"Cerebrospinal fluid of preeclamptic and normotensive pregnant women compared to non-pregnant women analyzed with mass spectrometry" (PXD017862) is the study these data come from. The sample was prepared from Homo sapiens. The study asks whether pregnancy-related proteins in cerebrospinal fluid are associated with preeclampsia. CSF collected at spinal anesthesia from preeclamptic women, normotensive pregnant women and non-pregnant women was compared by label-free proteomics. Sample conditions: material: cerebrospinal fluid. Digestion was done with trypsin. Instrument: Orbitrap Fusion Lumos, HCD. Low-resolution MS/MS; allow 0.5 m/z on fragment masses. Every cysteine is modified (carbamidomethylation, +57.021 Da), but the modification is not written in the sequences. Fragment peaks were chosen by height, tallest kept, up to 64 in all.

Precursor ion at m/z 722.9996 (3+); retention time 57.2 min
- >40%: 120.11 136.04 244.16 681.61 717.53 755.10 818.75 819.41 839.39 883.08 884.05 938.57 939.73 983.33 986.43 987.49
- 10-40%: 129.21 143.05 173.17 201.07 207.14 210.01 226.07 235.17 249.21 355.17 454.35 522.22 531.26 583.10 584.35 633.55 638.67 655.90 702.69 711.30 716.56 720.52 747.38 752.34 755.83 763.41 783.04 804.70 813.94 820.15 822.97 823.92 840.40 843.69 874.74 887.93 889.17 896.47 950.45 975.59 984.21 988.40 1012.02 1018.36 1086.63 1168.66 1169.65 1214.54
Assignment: AYYENSPQQ[Deamidated]VFSTEFEVK
ID confidence: weak
Runners-up: AYYENSPQ[Deamidated]QVFSTEFEVK (very weak); AYYEN[Deamidated]SPQQVFSTEFEVK (very weak)
Fragment assignments under the best match:
120.11,immonium F
129.21,y(1)-18
136.04,immonium Y
207.14,a(2)
235.17,b(2)
522.22,y(4)
655.90,b(11)-18^2+
720.52,y(12)^2+
752.34,y(6)
839.39,y(7)
840.40,y(7) M+1
887.93,b(15)-18^2+
986.43,y(8)
987.49,y(8) M+1
1214.54,y(10)